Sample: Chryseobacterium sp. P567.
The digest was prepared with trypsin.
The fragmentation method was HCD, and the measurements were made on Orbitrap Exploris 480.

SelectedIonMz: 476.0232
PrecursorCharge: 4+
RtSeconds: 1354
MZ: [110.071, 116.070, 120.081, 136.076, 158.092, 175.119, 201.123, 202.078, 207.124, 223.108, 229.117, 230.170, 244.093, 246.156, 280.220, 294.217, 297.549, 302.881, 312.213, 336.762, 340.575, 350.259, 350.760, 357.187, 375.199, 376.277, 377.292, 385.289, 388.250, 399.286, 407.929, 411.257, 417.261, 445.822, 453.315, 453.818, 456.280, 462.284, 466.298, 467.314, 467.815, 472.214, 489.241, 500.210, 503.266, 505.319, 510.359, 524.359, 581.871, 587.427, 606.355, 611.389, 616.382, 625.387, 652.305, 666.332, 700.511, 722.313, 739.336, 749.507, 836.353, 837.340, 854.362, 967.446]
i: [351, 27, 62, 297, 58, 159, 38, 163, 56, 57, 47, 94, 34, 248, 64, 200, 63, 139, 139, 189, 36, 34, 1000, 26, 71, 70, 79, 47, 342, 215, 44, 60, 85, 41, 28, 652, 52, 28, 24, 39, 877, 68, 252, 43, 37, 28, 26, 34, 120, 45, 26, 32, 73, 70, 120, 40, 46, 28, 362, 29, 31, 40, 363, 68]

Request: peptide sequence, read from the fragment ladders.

The precursor has m/z 476.0232 and charge 4+, which gives a neutral mass of 1900.064 Da.

The y-ion series, read from the C-terminus, with a start of 19.018 (water plus a proton):
y1 175.119: +156.101 = R
y2 246.156: +71.037 = A
y3 375.199: +129.043 = E
y4 489.241: +114.042 = N
y5 652.305: +163.064 = Y
y6 739.336: +87.031 = S
y7 854.362: +115.026 = D
y8 967.446: +113.084 = L/I
Taking the last y ion from MH+ leaves 933.62 = a gap that this step does not resolve

b series read N-terminus first; origin at a proton (1.007):
b1 587.427: +586.420 = K(+229.16) with the terminal +229.16
b2 700.511: +113.084 = L/I

Given the precursor mass, the b ion at 700.511 and the y ion at 967.446 break bonds that are 234.12 apart: perhaps H + P (order unknown)

These steps get as far as (tmt)-K(tmt)L[234.12]LDSYNEAR, leaving the gaps open. Mass does not tell L from I, so L stands for either.

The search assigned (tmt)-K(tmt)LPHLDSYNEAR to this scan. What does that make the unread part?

234.12 = PH (calculated 234.112)
Its calculated mass is 1900.057 Da, and the precursor gives 1900.064.

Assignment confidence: high, 99%
Ion assignments: y1+ = 175.119; y2+ = 246.156; y3+ = 375.199; y4+ = 489.241; y5+ = 652.305; y6+ = 739.336; y7+ = 854.362; y8+ = 967.446; b1+ = 587.427; b1++ = 294.217; b2+ = 700.511; b2++ = 350.760; b3++ = 399.286; b4++ = 467.815; b4+++ = 312.213; b5++ = 524.359; b6++ = 581.871; b6+++ = 388.250; b7++ = 625.387; b7+++ = 417.261; y1-NH3+ = 158.092; y3-H2O+ = 357.187; y4-NH3+ = 472.214; y6-NH3+ = 722.313; y7-H2O+ = 836.353; y7-NH3+ = 837.340; b7-H2O++ = 616.382; LD-CO internal = 201.123; LD internal = 229.117; NE internal = 244.093; immonium H = 110.071; immonium Y = 136.076; whole tag = 230.170